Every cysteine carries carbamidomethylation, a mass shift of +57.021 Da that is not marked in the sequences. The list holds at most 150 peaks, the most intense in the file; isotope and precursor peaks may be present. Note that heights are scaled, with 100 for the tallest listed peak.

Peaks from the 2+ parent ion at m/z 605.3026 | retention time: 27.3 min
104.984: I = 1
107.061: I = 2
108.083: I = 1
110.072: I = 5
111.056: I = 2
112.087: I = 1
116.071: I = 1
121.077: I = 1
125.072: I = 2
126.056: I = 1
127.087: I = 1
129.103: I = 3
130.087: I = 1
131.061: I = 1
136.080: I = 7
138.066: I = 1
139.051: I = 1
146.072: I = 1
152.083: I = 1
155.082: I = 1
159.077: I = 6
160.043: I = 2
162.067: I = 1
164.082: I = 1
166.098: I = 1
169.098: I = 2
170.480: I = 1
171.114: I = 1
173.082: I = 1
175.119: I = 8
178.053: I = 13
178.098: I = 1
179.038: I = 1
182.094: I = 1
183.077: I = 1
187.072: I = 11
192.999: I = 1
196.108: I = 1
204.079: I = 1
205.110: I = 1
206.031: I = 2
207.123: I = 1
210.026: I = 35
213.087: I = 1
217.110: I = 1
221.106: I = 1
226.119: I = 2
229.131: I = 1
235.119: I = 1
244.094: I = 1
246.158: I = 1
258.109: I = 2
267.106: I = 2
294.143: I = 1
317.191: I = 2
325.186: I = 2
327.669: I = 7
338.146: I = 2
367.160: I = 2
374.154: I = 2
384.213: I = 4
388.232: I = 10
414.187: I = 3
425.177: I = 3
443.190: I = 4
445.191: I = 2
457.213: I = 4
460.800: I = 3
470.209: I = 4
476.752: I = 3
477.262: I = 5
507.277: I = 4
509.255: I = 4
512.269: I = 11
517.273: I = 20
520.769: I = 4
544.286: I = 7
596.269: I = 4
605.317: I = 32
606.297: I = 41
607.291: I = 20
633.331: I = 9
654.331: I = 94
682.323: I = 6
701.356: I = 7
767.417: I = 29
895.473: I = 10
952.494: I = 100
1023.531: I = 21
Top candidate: DAAGGALHEAAAR (prob. 0.99)
Modifications: none
Formula: C49H80N18O18
Precursor error: +0.7 ppm
Explained intensity: 57%
Cleavages seen: 10 of 12
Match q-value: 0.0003
Protein match: Uncharacterized protein (CHLRE_06g255050v5, A0A2K3DMB0)
Residues: 86-98
Organism: Chlamydomonas reinhardtii
Order not shown by the fragments: D1-A2, G5-A6
Labelled peaks: y1 175.119, y2 246.158, y3 317.191, y4 388.232, y5 517.273, y6 654.331, y6^2+ 327.669, y7 767.417, y7^2+ 384.213, y9 895.473, y10 952.494, y10^2+ 476.752, y11 1023.531, y11^2+ 512.269, b2 187.072, b3 258.109, b6 443.190, y2-17 229.131, b6-18 425.177, a2 159.077, int HEA 338.146, imm. H 110.072, imm. R-17 112.087

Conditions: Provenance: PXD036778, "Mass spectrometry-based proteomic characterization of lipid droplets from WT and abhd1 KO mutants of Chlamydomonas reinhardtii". The sample was sourced from Chlamydomonas reinhardtii. Recorded for this sample: material: isolated lipid droplets; treatment: nitrogen starvation; genotype: abhd1-1 knockout. The proteins were cleaved with trypsin. Instrument used: Q Exactive HF.